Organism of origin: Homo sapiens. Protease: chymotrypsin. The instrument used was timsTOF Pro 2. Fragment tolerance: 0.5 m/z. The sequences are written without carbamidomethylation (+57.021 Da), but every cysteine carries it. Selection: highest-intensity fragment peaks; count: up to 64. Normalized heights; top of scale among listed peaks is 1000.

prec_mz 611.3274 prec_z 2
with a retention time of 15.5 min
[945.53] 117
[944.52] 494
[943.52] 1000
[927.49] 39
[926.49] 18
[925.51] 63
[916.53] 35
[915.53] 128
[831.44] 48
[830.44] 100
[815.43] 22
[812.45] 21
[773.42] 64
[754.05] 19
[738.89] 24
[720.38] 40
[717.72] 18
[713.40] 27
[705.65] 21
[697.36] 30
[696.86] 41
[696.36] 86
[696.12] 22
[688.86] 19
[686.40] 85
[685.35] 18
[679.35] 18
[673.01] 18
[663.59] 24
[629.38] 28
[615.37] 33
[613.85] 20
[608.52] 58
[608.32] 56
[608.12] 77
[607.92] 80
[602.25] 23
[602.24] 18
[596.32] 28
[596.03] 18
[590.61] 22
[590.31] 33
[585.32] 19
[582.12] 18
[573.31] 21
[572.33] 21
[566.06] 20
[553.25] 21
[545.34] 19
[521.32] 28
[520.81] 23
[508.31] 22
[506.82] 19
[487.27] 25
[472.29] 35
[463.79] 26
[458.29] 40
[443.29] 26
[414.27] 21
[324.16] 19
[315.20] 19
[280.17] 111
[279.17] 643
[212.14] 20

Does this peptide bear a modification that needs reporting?
The answer is no.

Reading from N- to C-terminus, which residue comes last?
That is tyrosine (Y).

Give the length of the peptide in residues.
Length: 12 residues.

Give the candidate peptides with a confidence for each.
#1 KDAKTAASGIPY (99%)

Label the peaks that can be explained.
y2 279.17 | b4 443.29 | b6 615.37 | b7 686.40 | b8 773.42 | b9-H2O 812.45 | b9 830.44 | b9 isotope 831.44 | a10 915.53 | b10-H2O 925.51 | b10 943.52 | b10 isotope 944.52

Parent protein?
Spectrin beta chain, non-erythrocytic 1 (SPTBN1, Q01082), residues 2238 to 2249.

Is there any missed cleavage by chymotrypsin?
None present.

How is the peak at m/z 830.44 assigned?
Peak at m/z 830.44, assigned b9: the first 9 residues (KDAKTAASG), charge 1+.